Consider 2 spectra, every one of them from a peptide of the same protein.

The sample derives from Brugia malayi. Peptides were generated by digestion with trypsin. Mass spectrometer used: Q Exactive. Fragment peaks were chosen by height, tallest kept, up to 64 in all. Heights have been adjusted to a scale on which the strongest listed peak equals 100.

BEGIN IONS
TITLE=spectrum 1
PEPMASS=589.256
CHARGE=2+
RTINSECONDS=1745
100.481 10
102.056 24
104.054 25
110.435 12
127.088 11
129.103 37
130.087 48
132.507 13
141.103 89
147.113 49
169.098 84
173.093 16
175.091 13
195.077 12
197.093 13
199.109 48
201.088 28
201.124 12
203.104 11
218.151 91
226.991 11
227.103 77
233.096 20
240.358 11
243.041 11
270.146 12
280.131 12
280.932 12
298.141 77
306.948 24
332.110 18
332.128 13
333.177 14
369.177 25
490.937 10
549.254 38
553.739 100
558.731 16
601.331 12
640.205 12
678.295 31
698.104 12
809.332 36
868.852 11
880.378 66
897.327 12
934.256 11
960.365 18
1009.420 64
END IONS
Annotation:
* 147.11 = y1
* 218.15 = y2
* 333.18 = y3
* 549.25 = y5
* 678.30 = y6
* 809.33 = y7
* 880.38 = y8
* 1009.42 = y9
* 553.74 = y10 2+
* 169.10 = b2
* 298.14 = b3
* 369.18 = b4
* 960.37 = b9
* 129.10 = y1-H2O
* 130.09 = y1-NH3
* 201.12 = y2-NH3
* 280.13 = b3-H2O
* 141.10 = a2
* 270.15 = a3
* 173.09 = int(EA-CO)
* 199.11 = int(PE-CO)
* 201.09 = int(EA)
* 227.10 = int(PE)
* 332.11 = int(TDD)
* 332.13 = int(EAM)
* 102.06 = immonium E
* 104.05 = immonium M
Proposed sequence: APEAMETDDAK
Match confidence: 99%
Also possible: none

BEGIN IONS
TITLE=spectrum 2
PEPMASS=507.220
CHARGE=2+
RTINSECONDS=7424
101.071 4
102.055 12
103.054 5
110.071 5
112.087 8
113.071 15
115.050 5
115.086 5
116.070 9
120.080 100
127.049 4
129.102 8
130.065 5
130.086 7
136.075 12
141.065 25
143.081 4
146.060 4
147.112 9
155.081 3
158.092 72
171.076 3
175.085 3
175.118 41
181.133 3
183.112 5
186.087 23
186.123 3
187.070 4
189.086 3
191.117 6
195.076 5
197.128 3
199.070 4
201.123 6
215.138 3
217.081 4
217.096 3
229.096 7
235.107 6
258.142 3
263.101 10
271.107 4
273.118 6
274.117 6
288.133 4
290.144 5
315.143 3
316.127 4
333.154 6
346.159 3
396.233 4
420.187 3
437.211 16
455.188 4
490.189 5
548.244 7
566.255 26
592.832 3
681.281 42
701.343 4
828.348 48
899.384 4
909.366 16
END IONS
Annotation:
* 175.12 = y1
* 290.14 = y2
* 437.21 = y3
* 566.26 = y4
* 681.28 = y5
* 828.35 = y6
* 899.38 = y7
* 186.09 = b2
* 333.15 = b3
* 273.12 = y2-NH3
* 420.19 = y3-NH3
* 548.24 = y4-H2O
* 315.14 = b3-H2O
* 316.13 = b3-NH3
* 158.09 = a2
* 235.11 = int(FD-CO)
* 263.10 = int(FD)
* 102.06 = immonium E
* 112.09 = immonium R-NH3
* 120.08 = immonium F
Proposed sequence: NAFDEFDR
Match confidence: 99%
Also possible: none

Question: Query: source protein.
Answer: BMA-HSP-110 (bma-hsp-110, A0A0K0IYH1).

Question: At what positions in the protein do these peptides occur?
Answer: APEAMETDDAK (515-525), NAFDEFDR (682-689).

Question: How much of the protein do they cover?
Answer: 19 of its 817 residues (2%).